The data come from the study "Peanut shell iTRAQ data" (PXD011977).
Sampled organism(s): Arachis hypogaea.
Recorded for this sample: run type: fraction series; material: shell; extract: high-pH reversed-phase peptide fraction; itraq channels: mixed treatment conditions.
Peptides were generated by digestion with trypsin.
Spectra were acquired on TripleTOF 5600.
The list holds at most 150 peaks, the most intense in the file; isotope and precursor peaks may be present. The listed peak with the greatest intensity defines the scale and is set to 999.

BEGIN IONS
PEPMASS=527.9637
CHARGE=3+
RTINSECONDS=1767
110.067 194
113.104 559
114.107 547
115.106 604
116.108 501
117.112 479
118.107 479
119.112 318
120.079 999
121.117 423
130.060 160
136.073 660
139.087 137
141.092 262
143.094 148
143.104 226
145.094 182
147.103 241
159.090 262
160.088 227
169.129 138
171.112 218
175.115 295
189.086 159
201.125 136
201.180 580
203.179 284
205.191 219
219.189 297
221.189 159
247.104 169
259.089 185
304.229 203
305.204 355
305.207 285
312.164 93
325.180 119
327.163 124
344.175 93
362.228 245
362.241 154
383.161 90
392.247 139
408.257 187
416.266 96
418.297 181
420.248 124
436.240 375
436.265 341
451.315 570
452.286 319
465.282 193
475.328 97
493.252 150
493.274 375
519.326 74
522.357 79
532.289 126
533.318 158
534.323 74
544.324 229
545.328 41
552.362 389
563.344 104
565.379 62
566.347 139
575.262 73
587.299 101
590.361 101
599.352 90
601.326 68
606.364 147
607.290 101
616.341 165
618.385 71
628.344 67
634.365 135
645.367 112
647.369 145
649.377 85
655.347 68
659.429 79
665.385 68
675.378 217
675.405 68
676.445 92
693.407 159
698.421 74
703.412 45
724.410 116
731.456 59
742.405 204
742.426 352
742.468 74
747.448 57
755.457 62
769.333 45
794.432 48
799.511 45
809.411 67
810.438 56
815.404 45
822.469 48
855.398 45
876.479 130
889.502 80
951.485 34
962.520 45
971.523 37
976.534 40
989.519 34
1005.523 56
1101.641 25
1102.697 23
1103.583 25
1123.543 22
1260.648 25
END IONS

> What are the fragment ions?
113.104 -> reporter; 114.107 -> reporter; 115.106 -> reporter; 116.108 -> reporter; 117.112 -> reporter; 118.107 -> reporter; 119.112 -> reporter; 121.117 -> reporter; 362.228 -> b1+; 416.266 -> y4+; 436.240 -> y8-H2O++; 465.282 -> a2+; 493.274 -> b2+; 544.324 -> y5+; 545.328 -> y5+ isotope; 606.364 -> b3+; 628.344 -> y6-NH3+; 645.367 -> y6+; 675.378 -> b4-H2O+; 693.407 -> b4+; 724.410 -> y7-H2O+; 742.426 -> y7+; 822.469 -> b5-H2O+; 889.502 -> y8+; 976.534 -> y9+

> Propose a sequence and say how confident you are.
[iTRAQ8plex]-GMLSFPTQAGIR - 99%

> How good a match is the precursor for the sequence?
The calculated value is m/z 527.9623, and the resulting error is +2.6 ppm.

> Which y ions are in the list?
y4, y5, y6, y7, y8 and y9.

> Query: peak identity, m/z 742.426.
m/z 742.426 corresponds to y7+, i.e. the last 7 residues (PTQAGIR), charge 1+.

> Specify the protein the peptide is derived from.
Peptidase A1 domain-containing protein (Ahy_A08g041108, A0A445C1N1), residues 270 to 281.